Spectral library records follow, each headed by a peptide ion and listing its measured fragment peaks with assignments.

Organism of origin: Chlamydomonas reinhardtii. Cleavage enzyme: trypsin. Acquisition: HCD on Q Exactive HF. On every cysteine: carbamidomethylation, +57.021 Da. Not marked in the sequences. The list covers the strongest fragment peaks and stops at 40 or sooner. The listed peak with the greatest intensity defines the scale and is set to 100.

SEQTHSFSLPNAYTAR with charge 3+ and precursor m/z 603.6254
101.071 10 immonium Q
110.072 21 immonium H
120.081 19 immonium F
136.076 39 immonium Y
147.102 19
158.092 12 y1-NH3
167.081 12
173.128 11
175.119 40 y1
184.108 13 PN-CO internal
189.087 15 a2
212.103 48 PN internal
213.087 17
217.082 10 b2
217.117 10
249.159 18
283.140 20 PNA internal
347.204 36 y3
388.190 15 y7-NH3^2+
396.704 61 y7^2+
401.181 17
458.219 11
510.266 42 y4
532.274 11
581.305 52 y5
583.245 13 b5
605.320 47
670.281 20 b6
678.320 12 y6-NH3
695.347 65 y6
775.375 21 y7-NH3
792.396 100 y7
799.333 11 b7-H2O
805.380 14
817.348 12 b7
886.370 47 b8-H2O
904.381 26 b8
905.369 10
933.448 16
999.453 18 b9-H2O
Conf.: almost certain, 99%

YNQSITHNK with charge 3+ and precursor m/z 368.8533
101.071 5 immonium Q
110.072 22 immonium H
112.087 4
119.049 11
129.103 13 y1-H2O
130.087 7 y1-NH3
131.082 6 y2^2+
132.077 7
136.076 100 immonium Y
147.044 9
147.113 9 y1
149.045 9
156.077 7
158.092 6
159.077 6
167.056 32
173.129 10
175.119 33
226.081 5
232.141 5
233.091 8
239.114 11 TH internal
241.096 6
243.108 4 NQ internal
252.110 6 HN internal
261.156 12 y2
269.613 5
299.062 22
347.167 4
361.189 7
398.215 8 y3
405.712 5 y7-NH3^2+
413.176 9
430.205 5
489.223 4
498.241 5
499.264 11 y4
543.287 6
630.318 8
699.380 5 y6
Conf.: almost certain, 99%

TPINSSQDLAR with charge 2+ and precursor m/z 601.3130
101.071 16 immonium Q
129.103 12
130.087 7
136.076 8
147.102 8
147.113 12
155.082 9
158.093 7 y1-NH3
169.098 8
171.113 52 a2
175.119 46 y1
183.149 55 PI-CO internal
197.128 13
199.108 39 b2
211.144 25 PI internal
214.155 8
228.134 16 IN internal
246.157 8 y2
294.181 10 b3-H2O
312.192 14 b3
317.124 10
325.187 13 PIN internal
357.249 10
359.240 40 y3
474.268 10 y4
507.261 7
539.803 21
540.298 22
550.789 19 y10^2+
556.321 7
573.340 15
592.807 9
689.358 25 y6
755.419 9
756.419 9
776.390 44 y7
782.416 8
873.409 11 y8-NH3
890.433 100 y8
1003.514 43 y9
Conf.: almost certain, 99%

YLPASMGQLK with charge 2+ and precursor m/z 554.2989
115.087 7
120.081 91
129.102 7 y1-H2O
130.086 5 y1-NH3
136.076 100 immonium Y
141.102 37 PA-CO internal
143.081 9
147.113 11 y1
169.097 27 PA internal
175.119 12
219.112 6
233.165 19
245.128 11
249.160 80 a2
256.129 10 PAS internal
260.198 7 y2
261.160 9
277.154 8 b2
290.150 33
317.127 4 MGQ internal
318.123 6
332.196 8
403.231 4
406.187 17
407.221 8 y8-H2O^2+
416.223 35 y8^2+
445.277 14 y4
461.214 4
535.228 21
537.224 4
572.250 9 PASMGQ internal
576.319 7 y5
634.296 32
663.348 40 y6
685.329 5
705.334 62
734.385 33 y7
818.419 26
831.438 44 y8
965.481 5
Conf.: almost certain, 99%